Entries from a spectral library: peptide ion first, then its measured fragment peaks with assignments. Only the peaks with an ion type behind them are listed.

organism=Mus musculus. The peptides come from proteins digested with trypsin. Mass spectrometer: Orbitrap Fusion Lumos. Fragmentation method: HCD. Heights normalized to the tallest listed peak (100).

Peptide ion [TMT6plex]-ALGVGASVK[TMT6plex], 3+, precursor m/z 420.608
> 141.066;1 [internal-AS-H2O]
> 159.076;2 [internal-AS]
> 159.113;18 [internal-SV-CO]
> 169.097;1 [internal-SV-H2O]
> 187.108;1 [internal-SV]
> 198.087;3 [internal-GAS-H2O]
> 216.098;2 [internal-GAS]
> 230.170;32 [cleaved tag]
> 273.212;10 [a1]
> 301.207;26 [b1]
> 359.249;2 [y1-NH3]
> 376.276;100 [y1]
> 386.296;5 [a2]
> 414.291;24 [b2]
> 443.318;3 [a3]
> 471.313;80 [b3]
> 475.344;22 [y2]
> 542.386;12 [a4]
> 562.376;18 [y3]
> 570.381;21 [b4]
> 627.403;37 [b5]
> 670.443;2 [a6]
> 672.423;2 [y5-H2O]
> 690.435;4 [y5]
> 698.439;5 [b6]
> 757.476;1 [a7]
> 767.461;3 [b7-H2O]
> 785.473;1 [b7]
Match probability: 0.99